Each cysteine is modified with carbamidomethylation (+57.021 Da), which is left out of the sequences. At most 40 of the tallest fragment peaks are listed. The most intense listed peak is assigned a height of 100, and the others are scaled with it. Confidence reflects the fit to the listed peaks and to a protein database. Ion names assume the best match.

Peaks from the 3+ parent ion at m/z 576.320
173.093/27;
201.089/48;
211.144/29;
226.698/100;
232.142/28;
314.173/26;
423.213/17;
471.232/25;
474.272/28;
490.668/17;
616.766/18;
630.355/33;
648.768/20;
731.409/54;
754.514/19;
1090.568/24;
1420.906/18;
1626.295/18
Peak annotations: {"731.41": "y7", "201.09": "b2", "630.36": "y6", "211.14": "internal IP", "474.27": "y4", "232.14": "y2", "173.09": "a2", "314.17": "b3", "471.23": "internal PLME", "1090.57": "y10"}
Plausible peptides:
- AELIPLMEVTGVLEGR (highly likely)
Elemental formula: C76H131N19O24S; Intensity explained: 59%; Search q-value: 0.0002; Protein: Helicase POLQ-like (HELQ, Q8TDG4); Residues: 1008-1023; Measured neutral mass: 1725.938 Da

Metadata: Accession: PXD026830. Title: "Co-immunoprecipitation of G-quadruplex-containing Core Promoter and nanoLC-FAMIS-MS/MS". The sample was sourced from Homo sapiens. The study asks how G-quadruplex structures in core promoter DNA influence transcription by identifying nuclear proteins that bind a biotin-labeled G4-forming core promoter DNA. Pull-downs with HEK293T nuclear extract were done with or without the G4-stabilizing ligand TMPyP4 (20 µM). Conditions of this sample: strain: HEK293T; material: nuclear extract; extract: pull-down with biotinylated G4-containing core promoter DNA; treatment: vehicle (DMSO). Enzyme: trypsin. The spectra come from Orbitrap Exploris 480, and fragmentation was by HCD.